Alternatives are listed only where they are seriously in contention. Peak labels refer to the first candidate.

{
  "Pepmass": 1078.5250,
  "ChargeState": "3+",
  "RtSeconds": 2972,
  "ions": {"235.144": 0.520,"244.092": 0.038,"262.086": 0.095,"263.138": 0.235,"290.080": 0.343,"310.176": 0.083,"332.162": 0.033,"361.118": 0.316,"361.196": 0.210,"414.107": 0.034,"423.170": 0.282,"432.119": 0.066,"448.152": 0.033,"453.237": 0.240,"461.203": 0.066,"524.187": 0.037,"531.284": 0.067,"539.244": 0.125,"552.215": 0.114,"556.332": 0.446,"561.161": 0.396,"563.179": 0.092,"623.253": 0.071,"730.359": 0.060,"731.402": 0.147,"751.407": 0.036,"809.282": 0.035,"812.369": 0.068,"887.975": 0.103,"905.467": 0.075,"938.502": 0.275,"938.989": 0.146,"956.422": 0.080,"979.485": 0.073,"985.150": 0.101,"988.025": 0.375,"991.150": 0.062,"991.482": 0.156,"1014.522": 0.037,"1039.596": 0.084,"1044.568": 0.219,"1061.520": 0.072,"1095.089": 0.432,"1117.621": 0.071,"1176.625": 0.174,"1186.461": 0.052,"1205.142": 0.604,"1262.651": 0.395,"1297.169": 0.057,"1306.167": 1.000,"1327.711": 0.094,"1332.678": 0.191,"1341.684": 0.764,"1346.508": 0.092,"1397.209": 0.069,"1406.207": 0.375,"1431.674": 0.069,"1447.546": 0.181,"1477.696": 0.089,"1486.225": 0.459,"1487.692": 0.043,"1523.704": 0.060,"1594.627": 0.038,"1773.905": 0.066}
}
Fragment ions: 556.332 -> y4, 905.467 -> y7, 453.237 -> y7++, 531.284 -> y9++, 751.407 -> y13++, 887.975 -> y16++, 938.502 -> y17++, 988.025 -> y18++, 1044.568 -> y19++, 1095.089 -> y20++, 1176.625 -> y21++, 1205.142 -> y22++, 1262.651 -> y23++, 1306.167 -> y24++, 1341.684 -> y25++, 1406.207 -> y26++, 1486.225 -> y27++, 991.150 -> y27+++, 263.138 -> b2, 423.170 -> b3, 552.215 -> b4, 623.253 -> b5, 1297.169 -> y24-H2O++, 1332.678 -> y25-H2O++, 1397.209 -> y26-H2O++, 1477.696 -> y27-NH3++, 235.144 -> a2, 244.092 -> internal-DQ, 262.086 -> internal-C[+57.0215]E-CO, 290.080 -> internal-C[+57.0215]E, 361.118 -> internal-C[+57.0215]EA, 448.152 -> internal-C[+57.0215]EAS, 991.482 -> y27+++ iso1
Best match: YVC[+57.0215]EASDGYTIVTSSVNLNVGVPHDQRPR (near certain, 99%)
Modifications: carbamidomethylation on C3
Molecular formula: C138H217N41O47S
Calculated monoisotopic mass: 3232.5571 Da
Error: -1.2 ppm
Bond coverage: 16 of 28
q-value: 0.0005
Source protein: Basement membrane-specific heparan sulfate proteoglycan core protein (PSYICH_LOCUS13547, A0A9P0D2X8)
Residues: 2532-2560
Stretches of unproven order: Y1-V2, S14-V16, N17-V20, G21-V22, P23-D25, Q26-R29

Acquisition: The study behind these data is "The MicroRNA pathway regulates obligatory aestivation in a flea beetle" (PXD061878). This sample is of Psylliodes chrysocephalus origin. Protease for the digest: trypsin. Fragmentation: HCD; instrument: Q Exactive.